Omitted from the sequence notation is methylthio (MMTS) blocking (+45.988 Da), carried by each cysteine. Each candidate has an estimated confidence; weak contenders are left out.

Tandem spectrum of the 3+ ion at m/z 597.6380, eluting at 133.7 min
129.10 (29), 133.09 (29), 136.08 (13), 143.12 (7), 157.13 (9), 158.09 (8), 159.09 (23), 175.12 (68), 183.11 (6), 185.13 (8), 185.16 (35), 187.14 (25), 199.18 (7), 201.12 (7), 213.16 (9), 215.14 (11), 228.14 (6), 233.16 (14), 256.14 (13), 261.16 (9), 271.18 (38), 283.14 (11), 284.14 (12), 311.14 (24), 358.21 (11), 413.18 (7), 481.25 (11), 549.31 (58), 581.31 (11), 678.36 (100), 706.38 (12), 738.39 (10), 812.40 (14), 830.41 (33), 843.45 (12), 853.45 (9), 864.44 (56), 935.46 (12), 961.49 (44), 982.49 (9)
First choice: KLWGNSGSPWEFNLR
Estimated probability: 90%
Alternatives: n/a
Modified residues: none
Monoisotopic mass: 1789.8900 Da
Share of listed intensity explained: 59%
Cleavages seen: 5 of 14
Protein match: Midasin (MDN1, Q12019)
Location: 1926-1940
Stretches of unproven order: K1-S8, F12-L14
Labelled peaks: 175.12 is y1; 549.31 is y4; 678.36 is y5; 864.44 is y6; 961.49 is y7; 481.25 is y7++; 830.41 is b8; 158.09 is y1-NH3; 271.18 is y2-NH3; 812.40 is b8-H2O; 228.14 is NL internal; 256.14 is PW-CO internal; 284.14 is PW internal; 413.18 is PWE internal; 159.09 is imm(W)

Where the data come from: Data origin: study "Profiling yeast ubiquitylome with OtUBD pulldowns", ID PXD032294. The sample material stems from Saccharomyces cerevisiae. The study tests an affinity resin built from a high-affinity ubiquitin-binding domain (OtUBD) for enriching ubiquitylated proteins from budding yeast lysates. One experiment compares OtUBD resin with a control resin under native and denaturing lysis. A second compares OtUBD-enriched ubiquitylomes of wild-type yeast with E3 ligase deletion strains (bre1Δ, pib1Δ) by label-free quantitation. Experimental condition: material: whole cell lysate, affinity pulldown eluate; medium: YPD; time: mid-exponential phase. Proteolysis was carried out with trypsin. Instrument of acquisition: Q Exactive.